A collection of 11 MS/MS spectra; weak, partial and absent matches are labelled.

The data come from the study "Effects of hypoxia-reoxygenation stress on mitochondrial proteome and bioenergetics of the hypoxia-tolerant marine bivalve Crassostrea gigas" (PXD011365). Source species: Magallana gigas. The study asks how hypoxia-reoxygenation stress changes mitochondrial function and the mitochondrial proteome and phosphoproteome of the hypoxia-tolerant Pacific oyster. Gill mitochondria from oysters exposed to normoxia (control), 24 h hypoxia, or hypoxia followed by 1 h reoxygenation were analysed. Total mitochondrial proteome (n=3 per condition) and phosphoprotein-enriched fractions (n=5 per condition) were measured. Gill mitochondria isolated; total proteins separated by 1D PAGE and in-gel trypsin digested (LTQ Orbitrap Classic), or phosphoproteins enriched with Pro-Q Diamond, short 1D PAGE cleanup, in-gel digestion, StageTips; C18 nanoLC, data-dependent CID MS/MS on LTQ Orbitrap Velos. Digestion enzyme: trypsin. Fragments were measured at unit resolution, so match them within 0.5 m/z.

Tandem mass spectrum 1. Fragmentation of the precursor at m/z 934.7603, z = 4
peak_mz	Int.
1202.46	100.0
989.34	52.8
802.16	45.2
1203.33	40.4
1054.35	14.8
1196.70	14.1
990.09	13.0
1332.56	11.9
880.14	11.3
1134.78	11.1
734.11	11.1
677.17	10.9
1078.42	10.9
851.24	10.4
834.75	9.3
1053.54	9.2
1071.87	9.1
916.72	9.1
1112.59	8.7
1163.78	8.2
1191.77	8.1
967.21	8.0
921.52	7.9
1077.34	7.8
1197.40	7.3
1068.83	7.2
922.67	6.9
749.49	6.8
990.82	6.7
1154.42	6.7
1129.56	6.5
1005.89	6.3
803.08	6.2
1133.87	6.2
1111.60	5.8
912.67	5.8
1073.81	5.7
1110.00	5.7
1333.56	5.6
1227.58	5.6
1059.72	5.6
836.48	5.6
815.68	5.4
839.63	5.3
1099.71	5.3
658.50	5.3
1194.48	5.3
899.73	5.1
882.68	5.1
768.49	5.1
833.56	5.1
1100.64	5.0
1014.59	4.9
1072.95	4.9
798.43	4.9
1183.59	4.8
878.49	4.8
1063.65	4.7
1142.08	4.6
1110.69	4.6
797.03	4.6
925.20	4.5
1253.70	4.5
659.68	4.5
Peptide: FELKPENSNC[+57.0215]LPSLEPVLGLTNQPKPFNVILVK as its M+1 isotope
Probability: 45%
Other candidates: FELKPENSNC[+57.0215]LPSLEPVLGLTNQPKPFN[+0.9840]VILVK - 10%; FELKPENSNC[+57.0215]LPSLEPVLGLTN[+0.9840]QPKPFNVILVK - 10%; FELKPEN[+0.9840]SNC[+57.0215]LPSLEPVLGLTNQPKPFNVILVK - 10%
Either deamidation, or the instrument picked a heavier isotope.
Identified fragments for the first candidate: 1202.46 y22^2, 989.34 y18^2, 802.16 y22^3, 1196.70 y32^3, 1332.56 b11, 880.14 b15^2, 834.75 y15^2, 1053.54 y19^2, 1333.56 b11 iso1

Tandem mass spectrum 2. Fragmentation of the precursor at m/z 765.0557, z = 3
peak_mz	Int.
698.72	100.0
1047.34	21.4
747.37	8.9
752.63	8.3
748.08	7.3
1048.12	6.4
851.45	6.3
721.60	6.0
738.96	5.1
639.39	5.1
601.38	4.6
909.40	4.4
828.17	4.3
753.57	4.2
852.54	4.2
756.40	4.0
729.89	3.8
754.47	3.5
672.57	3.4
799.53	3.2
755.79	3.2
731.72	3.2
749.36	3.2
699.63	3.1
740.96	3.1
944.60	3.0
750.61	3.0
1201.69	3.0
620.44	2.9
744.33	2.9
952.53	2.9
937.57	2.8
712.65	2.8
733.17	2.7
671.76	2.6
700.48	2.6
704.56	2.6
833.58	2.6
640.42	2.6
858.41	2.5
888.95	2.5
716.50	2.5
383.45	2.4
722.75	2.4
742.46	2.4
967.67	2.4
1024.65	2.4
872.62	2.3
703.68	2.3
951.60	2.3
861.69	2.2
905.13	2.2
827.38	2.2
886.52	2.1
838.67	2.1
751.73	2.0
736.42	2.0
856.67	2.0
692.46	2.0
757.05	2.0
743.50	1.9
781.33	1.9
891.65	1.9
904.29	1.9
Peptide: EKDVVEVSPTEEVVLYDDVK as its M+1 isotope
Probability: 90%
Other candidates: none found
Modified residues: none
Bond coverage: 6 of 19
Residues the ladder does not order: E1-V5, E6-V7, P9-V13, Y16-K20
Identified fragments: 747.37 y13^2, 752.63 y6, 851.45 y7, 639.39 y5, 753.57 y6 iso1, 852.54 y7 iso1, 799.53 b7, 640.42 y5 iso1, 861.69 y15^2, 886.52 b8

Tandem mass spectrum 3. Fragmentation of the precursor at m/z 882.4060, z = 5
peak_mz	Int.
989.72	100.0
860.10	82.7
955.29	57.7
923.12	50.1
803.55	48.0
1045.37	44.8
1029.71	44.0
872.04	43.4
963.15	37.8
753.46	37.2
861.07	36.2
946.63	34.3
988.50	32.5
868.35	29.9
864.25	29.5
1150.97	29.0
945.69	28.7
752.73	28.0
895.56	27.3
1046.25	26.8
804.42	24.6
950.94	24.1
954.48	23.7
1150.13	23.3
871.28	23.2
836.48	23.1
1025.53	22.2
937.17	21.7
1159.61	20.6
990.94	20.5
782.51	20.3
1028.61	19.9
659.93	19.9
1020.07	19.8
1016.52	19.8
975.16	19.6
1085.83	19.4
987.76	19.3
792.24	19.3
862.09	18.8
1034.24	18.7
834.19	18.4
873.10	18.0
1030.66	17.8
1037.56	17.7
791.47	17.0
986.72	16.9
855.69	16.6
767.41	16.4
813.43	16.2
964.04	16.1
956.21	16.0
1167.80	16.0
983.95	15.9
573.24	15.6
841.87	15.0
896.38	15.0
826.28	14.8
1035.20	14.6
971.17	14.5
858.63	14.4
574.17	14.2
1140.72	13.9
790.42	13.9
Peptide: ETDNMESDANHNKLTEMIN[+0.9840]ELSTALTGVKHEQEYMEVR
Probability: 25%
Other candidates: ETDNMESDANHN[+0.9840]KLTEMINELSTALTGVKHEQEYMEVR - 20%; ETDNMESDAN[+0.9840]HNKLTEMINELSTALTGVKHEQEYMEVR - 20%; ETDN[+0.9840]MESDANHNKLTEMINELSTALTGVKHEQEYMEVR - 15%
Identified fragments for the first candidate: 989.72 y17^2, 860.10 y14^2, 803.55 y13^2, 954.48 y7, 573.24 b5-18, 826.28 y6

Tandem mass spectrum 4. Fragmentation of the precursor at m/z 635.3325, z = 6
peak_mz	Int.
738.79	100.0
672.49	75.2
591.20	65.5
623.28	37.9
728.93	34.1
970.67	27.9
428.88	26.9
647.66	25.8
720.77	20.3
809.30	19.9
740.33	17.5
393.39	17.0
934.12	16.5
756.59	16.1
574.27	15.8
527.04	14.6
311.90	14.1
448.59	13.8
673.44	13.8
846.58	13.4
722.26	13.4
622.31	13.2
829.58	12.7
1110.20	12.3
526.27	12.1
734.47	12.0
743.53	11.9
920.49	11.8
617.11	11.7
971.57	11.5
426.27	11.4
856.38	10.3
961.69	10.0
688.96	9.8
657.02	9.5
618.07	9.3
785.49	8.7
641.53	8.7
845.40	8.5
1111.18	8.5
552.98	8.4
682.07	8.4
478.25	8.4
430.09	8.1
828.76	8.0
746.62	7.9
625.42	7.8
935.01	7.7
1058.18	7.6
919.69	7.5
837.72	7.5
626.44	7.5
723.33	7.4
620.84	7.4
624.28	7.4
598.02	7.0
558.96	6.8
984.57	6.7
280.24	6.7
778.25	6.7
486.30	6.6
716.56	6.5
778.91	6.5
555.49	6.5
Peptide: AHIHDPNAPELVHFLFTPLSLIYEASRDPVHGGR as its M+1 isotope
Probability: 98%
Other candidates: none found
Modified residues: none
Bond coverage: 14 of 33
Residues the ladder does not order: A1-D5, P6-N7, P9-H13, P18-L21, A25-D28, P29-V30, H31-R34
Identified fragments: 672.49 y12^2, 591.20 y11^2, 623.28 y17^3, 728.93 y13^2, 970.67 b17^2, 428.88 b8^2, 647.66 b17^3 or b12^2, 393.39 b7^2, 934.12 y17^2, 574.27 b5, 311.90 y6^2, 846.58 b15^2, 622.31 y6, 1110.20 b20-18^2, 526.27 y10^2, 743.53 y20^3, 426.27 y4, 856.38 b8, 961.69 b17-18^2, 657.02 y18^3, 785.49 b7 or y14^2, 1058.18 y19^2, 716.56 b13^2

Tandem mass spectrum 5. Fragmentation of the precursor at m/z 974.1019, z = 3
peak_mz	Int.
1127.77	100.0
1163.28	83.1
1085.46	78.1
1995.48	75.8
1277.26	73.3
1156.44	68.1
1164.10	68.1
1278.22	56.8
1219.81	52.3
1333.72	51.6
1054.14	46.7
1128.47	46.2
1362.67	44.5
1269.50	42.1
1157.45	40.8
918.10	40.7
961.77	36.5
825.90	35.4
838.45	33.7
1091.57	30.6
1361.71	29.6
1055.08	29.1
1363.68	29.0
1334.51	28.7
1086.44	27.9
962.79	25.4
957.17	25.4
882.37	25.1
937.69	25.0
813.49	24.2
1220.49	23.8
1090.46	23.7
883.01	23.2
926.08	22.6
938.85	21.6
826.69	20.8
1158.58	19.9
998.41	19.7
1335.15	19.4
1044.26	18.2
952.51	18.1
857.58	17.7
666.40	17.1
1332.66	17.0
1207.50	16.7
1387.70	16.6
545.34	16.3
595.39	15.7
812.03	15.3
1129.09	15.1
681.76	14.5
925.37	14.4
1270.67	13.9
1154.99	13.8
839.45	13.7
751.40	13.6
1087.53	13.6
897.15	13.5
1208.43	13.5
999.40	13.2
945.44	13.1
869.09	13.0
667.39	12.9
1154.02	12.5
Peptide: GPVLDIAFC[+57.0215]PHNDDVIASC[+57.0215]SEDC[+57.0215]TVK as its M+1 isotope
Probability: 85%
Other candidates: none found
Modified residues: carbamidomethylation on C9, carbamidomethylation on C19 and carbamidomethylation on C23
Bond coverage: 13 of 25
Residues the ladder does not order: G1-V3, C9-P10, H11-V15, E21-K26
Identified fragments: 1127.77 y19^2, 1163.28 y20^2, 1085.46 y9, 1277.26 y22^2, 1156.44 y10, 1219.81 y21^2, 1333.72 y23^2, 1054.14 y18^2, 1269.50 y11, 1157.45 y10 iso1, 918.10 b17^2, 961.77 b18^2, 825.90 b15^2, 838.45 y7, 1086.44 y9 iso1, 882.37 b16^2, 813.49 b8, 998.41 y8, 952.51 b18-18^2, 666.40 b7, 1207.50 b11 or b22^2, 595.39 b6, 925.37 y16^2, 1270.67 y11 iso1, 839.45 y7 iso1, 751.40 y6, 999.40 y8 iso1, 945.44 a9, 1154.02 y20-18^2

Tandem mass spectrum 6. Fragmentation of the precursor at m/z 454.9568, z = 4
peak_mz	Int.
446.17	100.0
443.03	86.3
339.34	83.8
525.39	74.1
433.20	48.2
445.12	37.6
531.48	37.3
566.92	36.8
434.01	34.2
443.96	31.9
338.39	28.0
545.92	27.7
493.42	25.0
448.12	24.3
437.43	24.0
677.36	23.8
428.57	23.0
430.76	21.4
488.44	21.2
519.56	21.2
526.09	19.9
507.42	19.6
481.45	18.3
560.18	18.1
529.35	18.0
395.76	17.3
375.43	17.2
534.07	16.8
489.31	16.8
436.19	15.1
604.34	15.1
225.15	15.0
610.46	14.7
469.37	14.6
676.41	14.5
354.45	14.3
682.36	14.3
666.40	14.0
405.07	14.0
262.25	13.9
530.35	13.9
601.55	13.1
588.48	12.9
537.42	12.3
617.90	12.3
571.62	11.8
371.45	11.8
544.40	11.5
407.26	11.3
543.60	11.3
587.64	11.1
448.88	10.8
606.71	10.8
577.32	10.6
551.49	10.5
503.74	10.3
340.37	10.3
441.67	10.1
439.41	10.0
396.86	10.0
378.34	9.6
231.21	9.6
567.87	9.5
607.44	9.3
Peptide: SHEDKEWYHDNLSR as its M+1 isotope
Probability: 99%
Other candidates: none found
Modified residues: none
Bond coverage: 5 of 13
Residues the ladder does not order: S1-H2, E3-K5, W7-H9, D10-L12, S13-R14
Identified fragments: 531.48 y12^3, 545.92 y8^2, 604.34 y5, 225.15 b2, 610.46 y9^2, 262.25 y2

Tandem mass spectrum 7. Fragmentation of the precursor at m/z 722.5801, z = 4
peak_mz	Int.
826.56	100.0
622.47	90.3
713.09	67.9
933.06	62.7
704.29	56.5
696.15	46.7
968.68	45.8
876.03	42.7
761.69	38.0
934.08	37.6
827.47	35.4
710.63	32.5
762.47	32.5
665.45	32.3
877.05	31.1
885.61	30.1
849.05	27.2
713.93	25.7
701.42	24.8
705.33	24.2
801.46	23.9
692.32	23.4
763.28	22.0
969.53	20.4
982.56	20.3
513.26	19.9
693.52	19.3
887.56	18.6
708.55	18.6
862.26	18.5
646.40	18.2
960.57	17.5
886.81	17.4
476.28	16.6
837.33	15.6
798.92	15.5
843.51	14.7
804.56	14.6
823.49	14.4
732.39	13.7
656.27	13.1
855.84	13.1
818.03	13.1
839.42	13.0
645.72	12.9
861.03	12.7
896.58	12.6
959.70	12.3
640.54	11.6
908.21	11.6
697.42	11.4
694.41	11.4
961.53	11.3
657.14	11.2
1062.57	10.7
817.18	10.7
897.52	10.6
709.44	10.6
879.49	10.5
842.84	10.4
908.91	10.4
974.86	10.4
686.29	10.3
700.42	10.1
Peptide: LDLPEGYDGWQAHDATPQEASEGIMR as its M+1 isotope
Probability: 55%
Other candidates: none found
Identified fragments: 885.61 b16^2, 692.32 y6, 960.57 b9, 476.28 y4, 961.53 b9 iso1, 1062.57 b19^2

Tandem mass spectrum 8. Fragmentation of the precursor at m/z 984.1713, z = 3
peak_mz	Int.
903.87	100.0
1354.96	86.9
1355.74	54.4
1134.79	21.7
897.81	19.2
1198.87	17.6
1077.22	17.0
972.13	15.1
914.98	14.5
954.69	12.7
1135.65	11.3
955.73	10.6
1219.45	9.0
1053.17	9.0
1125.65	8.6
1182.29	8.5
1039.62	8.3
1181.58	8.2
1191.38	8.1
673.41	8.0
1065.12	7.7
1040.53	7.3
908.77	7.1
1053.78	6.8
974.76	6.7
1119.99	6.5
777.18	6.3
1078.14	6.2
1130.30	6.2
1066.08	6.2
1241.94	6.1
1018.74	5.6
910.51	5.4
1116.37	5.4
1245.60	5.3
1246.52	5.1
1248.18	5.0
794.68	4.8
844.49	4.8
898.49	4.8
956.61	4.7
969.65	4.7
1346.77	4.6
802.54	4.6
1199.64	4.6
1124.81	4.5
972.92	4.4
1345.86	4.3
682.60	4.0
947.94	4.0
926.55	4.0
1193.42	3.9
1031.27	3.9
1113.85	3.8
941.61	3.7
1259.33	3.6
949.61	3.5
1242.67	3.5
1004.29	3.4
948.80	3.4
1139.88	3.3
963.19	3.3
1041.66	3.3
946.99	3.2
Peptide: QLPETLNFVNIQ[+0.9840]HAVEQWEGAELGVK
Probability: 20%
Other candidates: QLPETLNFVN[+0.9840]IQHAVEQWEGAELGVK - 20%; QLPETLNFVNIQHAVEQ[+0.9840]WEGAELGVK - 15%; QLPETLN[+0.9840]FVNIQHAVEQWEGAELGVK - 15%
These differ only in where the modification sits.
Identified fragments for the first candidate: 903.87 y24^3, 1354.96 y24^2, 897.81 y16^2 or y24-18^3, 1191.38 y21^2, 673.41 y7, 1245.60 y11, 1246.52 y11 iso1, 802.54 y8

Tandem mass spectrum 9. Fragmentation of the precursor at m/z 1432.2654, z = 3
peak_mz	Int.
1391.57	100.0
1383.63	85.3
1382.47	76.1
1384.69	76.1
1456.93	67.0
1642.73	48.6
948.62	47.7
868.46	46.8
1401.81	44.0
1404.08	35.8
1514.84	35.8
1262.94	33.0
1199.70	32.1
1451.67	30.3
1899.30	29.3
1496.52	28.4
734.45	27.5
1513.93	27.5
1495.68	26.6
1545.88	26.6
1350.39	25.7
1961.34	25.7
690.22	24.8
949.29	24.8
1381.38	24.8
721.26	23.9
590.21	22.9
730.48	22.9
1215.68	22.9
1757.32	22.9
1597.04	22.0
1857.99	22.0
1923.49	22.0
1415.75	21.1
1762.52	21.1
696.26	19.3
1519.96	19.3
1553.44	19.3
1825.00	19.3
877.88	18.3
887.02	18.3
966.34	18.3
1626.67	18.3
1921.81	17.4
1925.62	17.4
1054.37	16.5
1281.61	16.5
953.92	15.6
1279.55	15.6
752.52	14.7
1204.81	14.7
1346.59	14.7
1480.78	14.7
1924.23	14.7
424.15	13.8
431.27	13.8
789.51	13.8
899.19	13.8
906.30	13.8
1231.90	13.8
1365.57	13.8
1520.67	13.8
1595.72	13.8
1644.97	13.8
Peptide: TGQGAQYSDELDNSEDLVNEVEEEEMPEETEEEYQTK as its M+1 isotope
Probability: 30%
Other candidates: TGQ[+0.9840]GAQYSDELDNSEDLVNEVEEEEMPEETEEEYQTK - 10%; TGQGAQ[+0.9840]YSDELDNSEDLVNEVEEEEMPEETEEEYQTK - 10%
Identified fragments for the first candidate: 1391.57 b25^2, 1382.47 y11, 1456.93 b26^2, 1642.73 y13, 1514.84 y25^2, 1495.68 y12-18, 1350.39 y22^2, 1365.57 y11-17, 1595.72 b15

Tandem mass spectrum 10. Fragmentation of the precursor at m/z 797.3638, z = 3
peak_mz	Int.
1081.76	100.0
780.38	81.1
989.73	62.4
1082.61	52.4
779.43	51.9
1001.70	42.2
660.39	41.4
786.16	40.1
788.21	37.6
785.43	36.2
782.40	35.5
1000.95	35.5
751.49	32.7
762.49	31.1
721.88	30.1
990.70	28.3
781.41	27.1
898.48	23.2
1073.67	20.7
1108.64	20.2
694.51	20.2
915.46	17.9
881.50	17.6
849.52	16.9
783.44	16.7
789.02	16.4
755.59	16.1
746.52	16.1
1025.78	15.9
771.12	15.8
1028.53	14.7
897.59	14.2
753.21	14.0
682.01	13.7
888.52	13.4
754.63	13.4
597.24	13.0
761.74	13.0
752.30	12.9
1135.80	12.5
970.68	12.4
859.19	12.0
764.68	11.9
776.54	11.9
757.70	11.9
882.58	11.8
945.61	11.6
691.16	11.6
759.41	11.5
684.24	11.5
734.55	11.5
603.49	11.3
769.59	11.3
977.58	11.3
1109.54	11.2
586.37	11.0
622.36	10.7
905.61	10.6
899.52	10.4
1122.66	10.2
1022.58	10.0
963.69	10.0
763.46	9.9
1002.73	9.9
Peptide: INPEKEYDN[+0.9840]EEFVNAFSSEK
Probability: 35%
Other candidates: IN[+0.9840]PEKEYDNEEFVNAFSSEK - 30%; INPEKEYDNEEFVNAFSSEK as its M+1 isotope - 5%
Either deamidation, or the instrument picked a heavier isotope.
Identified fragments for the first candidate: 782.40 y7, 721.88 y18^3, 881.50 y8, 783.44 y7 iso1, 755.59 b12^2, 1028.53 y9, 897.59 b15^2, 682.01 b11^2, 597.24 y5, 882.58 y8 iso1, 1122.66 b19^2

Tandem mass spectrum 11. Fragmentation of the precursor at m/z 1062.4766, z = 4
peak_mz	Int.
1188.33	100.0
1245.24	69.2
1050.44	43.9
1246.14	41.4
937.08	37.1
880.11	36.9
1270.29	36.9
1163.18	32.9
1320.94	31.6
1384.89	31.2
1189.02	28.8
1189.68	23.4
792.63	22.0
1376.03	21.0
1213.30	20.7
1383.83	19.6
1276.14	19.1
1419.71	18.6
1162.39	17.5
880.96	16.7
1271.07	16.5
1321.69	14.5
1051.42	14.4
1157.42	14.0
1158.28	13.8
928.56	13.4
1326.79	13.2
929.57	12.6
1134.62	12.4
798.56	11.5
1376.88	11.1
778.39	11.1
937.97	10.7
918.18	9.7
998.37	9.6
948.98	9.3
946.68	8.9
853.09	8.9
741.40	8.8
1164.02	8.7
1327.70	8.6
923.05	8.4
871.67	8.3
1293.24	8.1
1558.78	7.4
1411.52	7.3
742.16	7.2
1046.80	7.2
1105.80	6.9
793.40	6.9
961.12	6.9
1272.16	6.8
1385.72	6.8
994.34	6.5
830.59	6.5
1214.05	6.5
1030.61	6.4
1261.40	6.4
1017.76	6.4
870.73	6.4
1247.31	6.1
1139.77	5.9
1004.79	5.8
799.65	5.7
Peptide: GHVEPEEPQEDYANYNPDQNEEESSVNKN[+0.9840]GLSIADSLK
Probability: 60%
Other candidates: GHVEPEEPQEDYANYNPDQNEEESSVN[+0.9840]KNGLSIADSLK - 15%; GHVEPEEPQEDYANYNPDQN[+0.9840]EEESSVNKNGLSIADSLK - 5%
These differ only in where the modification sits.
Identified fragments for the first candidate: 1188.33 y22^2, 1245.24 y23^2, 937.08 b16^2, 880.11 b15^2, 792.63 y22^3, 1383.83 y25^2, 1157.42 y31^3, 1326.79 y24^2, 1134.62 b30^3, 798.56 b14^2, 778.39 b7, 946.68 y26^3, 741.40 b13^2, 923.05 y25^3, 1293.24 b22^2, 961.12 y18^2, 830.59 y23^3, 1139.77 y21^2